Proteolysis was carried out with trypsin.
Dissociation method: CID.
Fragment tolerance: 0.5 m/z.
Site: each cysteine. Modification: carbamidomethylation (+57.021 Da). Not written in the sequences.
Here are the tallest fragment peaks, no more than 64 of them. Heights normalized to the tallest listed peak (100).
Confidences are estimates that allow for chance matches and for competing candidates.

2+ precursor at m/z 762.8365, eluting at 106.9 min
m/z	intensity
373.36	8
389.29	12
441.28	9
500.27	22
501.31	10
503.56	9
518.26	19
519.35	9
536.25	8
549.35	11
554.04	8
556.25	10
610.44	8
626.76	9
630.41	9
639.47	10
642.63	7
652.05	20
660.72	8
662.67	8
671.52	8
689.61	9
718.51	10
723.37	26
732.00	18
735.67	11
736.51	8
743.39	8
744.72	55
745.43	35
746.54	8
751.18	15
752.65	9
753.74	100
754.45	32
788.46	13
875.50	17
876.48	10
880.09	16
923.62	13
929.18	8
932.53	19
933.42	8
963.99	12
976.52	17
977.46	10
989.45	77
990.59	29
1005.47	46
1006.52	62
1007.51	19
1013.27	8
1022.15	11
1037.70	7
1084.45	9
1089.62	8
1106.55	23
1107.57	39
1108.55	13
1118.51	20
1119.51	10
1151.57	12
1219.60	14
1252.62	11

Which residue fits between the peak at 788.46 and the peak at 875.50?
The residue matching the gap of 87.04 is serine (S), residue mass 87.03.

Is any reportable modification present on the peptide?
No, nothing to report.

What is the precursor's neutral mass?
The expression (m/z − 1.00728) × 2 evaluates to 1523.658 Da.

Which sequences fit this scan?
FGTTEGGSTMDFFK (prob. 0.99)

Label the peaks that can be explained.
753.74 precursor-H2O^2
989.45 y9
990.59 y9 13C
1118.51 y10
932.53 y8
518.26 b5-H2O
875.50 y7
1219.60 y11
788.46 y6
389.29 b4-H2O
1119.51 y10 13C
876.48 y7 13C
556.25 y4
441.28 y3
1084.45 b11
689.61 y13^2
610.44 y11^2
933.42 y8 13C
536.25 b5
660.72 y12^2

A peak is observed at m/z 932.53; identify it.
Ion: y8. m/z: 932.53. Corresponds to the last 8 residues (GSTMDFFK), charge 1+.

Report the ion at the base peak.
Ion precursor-H2O^2 is the peak at m/z 753.74: the whole peptide after loss of water.

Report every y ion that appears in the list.
y3, y4, y6, y7, y8, y9, y10, y11, y12 and y13.